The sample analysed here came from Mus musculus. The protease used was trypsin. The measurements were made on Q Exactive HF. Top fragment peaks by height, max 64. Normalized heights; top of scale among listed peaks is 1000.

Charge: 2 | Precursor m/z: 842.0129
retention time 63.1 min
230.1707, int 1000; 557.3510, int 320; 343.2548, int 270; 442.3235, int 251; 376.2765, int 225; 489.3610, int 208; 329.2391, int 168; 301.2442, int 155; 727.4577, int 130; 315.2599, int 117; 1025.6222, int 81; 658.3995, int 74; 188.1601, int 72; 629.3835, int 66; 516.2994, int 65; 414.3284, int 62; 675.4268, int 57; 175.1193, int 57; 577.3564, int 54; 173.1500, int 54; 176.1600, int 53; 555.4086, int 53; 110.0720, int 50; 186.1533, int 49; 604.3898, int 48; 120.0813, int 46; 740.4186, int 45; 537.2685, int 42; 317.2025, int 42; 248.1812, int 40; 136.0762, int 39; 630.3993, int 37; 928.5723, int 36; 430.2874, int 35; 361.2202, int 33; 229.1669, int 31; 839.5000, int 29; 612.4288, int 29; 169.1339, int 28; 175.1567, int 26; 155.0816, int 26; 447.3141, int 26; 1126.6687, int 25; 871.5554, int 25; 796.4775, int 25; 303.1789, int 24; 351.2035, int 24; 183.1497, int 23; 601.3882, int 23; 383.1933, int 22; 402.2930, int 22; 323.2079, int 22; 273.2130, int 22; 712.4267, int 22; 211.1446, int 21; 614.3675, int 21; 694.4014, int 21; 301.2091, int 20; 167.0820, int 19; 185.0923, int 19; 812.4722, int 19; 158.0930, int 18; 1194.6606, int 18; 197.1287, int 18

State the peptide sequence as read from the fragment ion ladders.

In neutral form, the 2+ precursor at m/z 842.0129 has a mass of 1682.011 Da.

y series read C-terminus first; origin at water plus a proton (19.018):
y1 376.2765: +357.2587 = K(+229.16)
y2 489.3610: +113.0845 = L/I
y3 604.3898: +115.0288 = D
y4 675.4268: +71.0370 = A
y6 871.5554: +196.1286 = maybe P + V; order not shown
y7 928.5723: +57.0169 = G
y8 1025.6222: +97.0499 = P
y9 1126.6687: +101.0465 = T
Delta (MH+ - last y): 556.35 = residues not identified by this step

For the b series, read from the N-terminus and start from a proton (1.007):
b1 329.2391: +328.2318 = V with the terminal +229.16
b2 442.3235: +113.0844 = L/I
b3 557.3510: +115.0275 = D
b4 658.3995: +101.0485 = T
b6 812.4722: +154.0727 = maybe G + P; order not shown
b 1194.6606: +382.1884 = residues not identified by this step
Beyond the last b ion, up to the whole peptide (MH+, less water): 470.35 = maybe K(+229.16) + L/I; order not shown

Putting the steps together: (tmt)-VLDTPG<196.1286>ADLK(tmt). This is not a full sequence. I and L are not distinguished.

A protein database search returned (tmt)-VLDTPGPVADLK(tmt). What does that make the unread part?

Gap 196.1286 -> PV (196.121)
Total: 1682.002 Da calculated, 1682.011 Da from the precursor.

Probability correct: 99%
Ions assigned: 376.2765 y1; 489.3610 y2; 604.3898 y3; 675.4268 y4; 871.5554 y6; 928.5723 y7; 1025.6222 y8; 1126.6687 y9; 329.2391 b1; 442.3235 b2; 557.3510 b3; 658.3995 b4; 812.4722 b6; 1194.6606 b10; 301.2442 a1; 414.3284 a2; 351.2035 internal PGPV; 383.1933 internal PVAD; 537.2685 internal PGPVAD; 230.1707 tag ion